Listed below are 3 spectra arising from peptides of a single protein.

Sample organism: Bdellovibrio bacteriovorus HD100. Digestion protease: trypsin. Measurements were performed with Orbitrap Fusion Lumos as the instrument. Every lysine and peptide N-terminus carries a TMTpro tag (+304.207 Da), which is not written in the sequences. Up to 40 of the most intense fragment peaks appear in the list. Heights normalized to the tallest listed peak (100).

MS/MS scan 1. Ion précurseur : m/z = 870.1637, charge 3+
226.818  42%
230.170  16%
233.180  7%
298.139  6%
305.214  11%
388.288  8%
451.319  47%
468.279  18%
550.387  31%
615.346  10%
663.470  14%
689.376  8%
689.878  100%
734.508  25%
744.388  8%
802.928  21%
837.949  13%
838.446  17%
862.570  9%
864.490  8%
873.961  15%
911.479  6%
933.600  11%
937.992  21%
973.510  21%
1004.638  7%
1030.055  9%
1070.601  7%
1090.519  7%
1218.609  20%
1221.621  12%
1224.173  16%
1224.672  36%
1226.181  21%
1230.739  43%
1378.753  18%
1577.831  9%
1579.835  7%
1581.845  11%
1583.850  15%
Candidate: YFESKDPEAAQALVK (0.99)
What each peak is:
| m/z | ion |
|---|---|
| 298.139 | int(PEA) |
| 305.214 | tag ion |
| 451.319 | y1 |
| 468.279 | b1 |
| 550.387 | y2 |
| 615.346 | b2 |
| 663.470 | y3 |
| 689.878 | b6++ |
| 734.508 | y4 |
| 744.388 | b3 |
| 802.928 | b8++ |
| 838.446 | b9++ |
| 862.570 | y5 |
| 864.490 | precursor-NH3+++ |
| 873.961 | b10++ |
| 933.600 | y6 |
| 937.992 | b11++ |
| 973.510 | b12++ |
| 1004.638 | y7 |
| 1030.055 | b13++ |
| 1230.739 | y9 |
| 1378.753 | b6 |

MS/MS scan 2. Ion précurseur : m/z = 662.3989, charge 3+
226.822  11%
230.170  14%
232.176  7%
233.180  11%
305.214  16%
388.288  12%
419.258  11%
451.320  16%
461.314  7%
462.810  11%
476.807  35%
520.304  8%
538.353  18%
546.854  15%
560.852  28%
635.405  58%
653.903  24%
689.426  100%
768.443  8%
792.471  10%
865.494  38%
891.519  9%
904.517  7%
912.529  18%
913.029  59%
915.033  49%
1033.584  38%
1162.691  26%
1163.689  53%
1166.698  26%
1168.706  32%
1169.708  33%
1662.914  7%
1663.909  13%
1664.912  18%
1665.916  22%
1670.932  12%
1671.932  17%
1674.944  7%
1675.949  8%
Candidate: NTKPAPTESK (0.99)
What each peak is:
| m/z | ion |
|---|---|
| 305.214 | tag ion |
| 419.258 | b1 |
| 451.320 | y1 |
| 476.807 | b3++ |
| 520.304 | b2 |
| 538.353 | y2 |
| 560.852 | b5++ |
| 768.443 | y4 |
| 865.494 | y5 |
| 1033.584 | y7 |

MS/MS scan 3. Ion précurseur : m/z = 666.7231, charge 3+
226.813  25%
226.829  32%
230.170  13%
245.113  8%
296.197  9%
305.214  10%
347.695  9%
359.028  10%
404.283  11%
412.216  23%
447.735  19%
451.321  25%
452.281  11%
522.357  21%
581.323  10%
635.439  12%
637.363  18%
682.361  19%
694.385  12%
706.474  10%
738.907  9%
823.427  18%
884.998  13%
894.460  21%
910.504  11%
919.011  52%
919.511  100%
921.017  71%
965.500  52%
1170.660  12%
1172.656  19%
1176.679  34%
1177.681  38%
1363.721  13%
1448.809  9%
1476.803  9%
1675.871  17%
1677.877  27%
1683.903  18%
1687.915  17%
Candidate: VLTREEEMALAK (0.99)
What each peak is:
| m/z | ion |
|---|---|
| 305.214 | tag ion |
| 404.283 | b1 |
| 451.321 | y1 |
| 452.281 | b5++ |
| 522.357 | y2 |
| 581.323 | b7++ |
| 635.439 | y3 |
| 682.361 | b9++ |
| 706.474 | y4 |
| 738.907 | b10++ |
| 1363.721 | b9 |
| 1448.809 | a10 |
| 1476.803 | b10 |

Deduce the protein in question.
RNA polymerase sigma factor (rp32, Q6MI57).

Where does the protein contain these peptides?
NTKPAPTESK (35-44), VLTREEEMALAK (115-126), YFESKDPEAAQALVK (128-142).

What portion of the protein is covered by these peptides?
37 of 373 residues covered (10%).